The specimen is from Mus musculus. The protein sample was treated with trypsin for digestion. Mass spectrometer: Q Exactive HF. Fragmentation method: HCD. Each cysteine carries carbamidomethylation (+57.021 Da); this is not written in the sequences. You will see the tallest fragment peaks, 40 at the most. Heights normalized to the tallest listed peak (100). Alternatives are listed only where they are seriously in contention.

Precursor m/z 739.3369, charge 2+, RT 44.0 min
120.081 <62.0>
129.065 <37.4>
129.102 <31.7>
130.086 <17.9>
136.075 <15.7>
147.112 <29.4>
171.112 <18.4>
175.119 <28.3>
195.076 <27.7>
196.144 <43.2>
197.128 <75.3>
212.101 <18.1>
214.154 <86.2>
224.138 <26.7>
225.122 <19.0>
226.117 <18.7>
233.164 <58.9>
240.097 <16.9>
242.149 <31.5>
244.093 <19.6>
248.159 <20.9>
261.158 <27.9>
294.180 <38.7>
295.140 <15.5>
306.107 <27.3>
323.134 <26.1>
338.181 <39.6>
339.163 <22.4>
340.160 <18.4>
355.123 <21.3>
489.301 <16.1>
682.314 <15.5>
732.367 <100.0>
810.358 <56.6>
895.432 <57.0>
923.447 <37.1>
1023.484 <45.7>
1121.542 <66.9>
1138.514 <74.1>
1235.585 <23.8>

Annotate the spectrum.
175.12 y1, 732.37 y6, 895.43 y7, 1023.48 y8, 1138.51 y9, 682.31 y11²⁺, 212.10 b2, 340.16 b3, 195.08 b2-NH3, 323.13 b3-NH3, 136.08 Y immonium

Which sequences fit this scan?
{"NPQN[Deamidated]QYPSELMR": "secure"}

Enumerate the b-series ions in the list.
b2 and b3.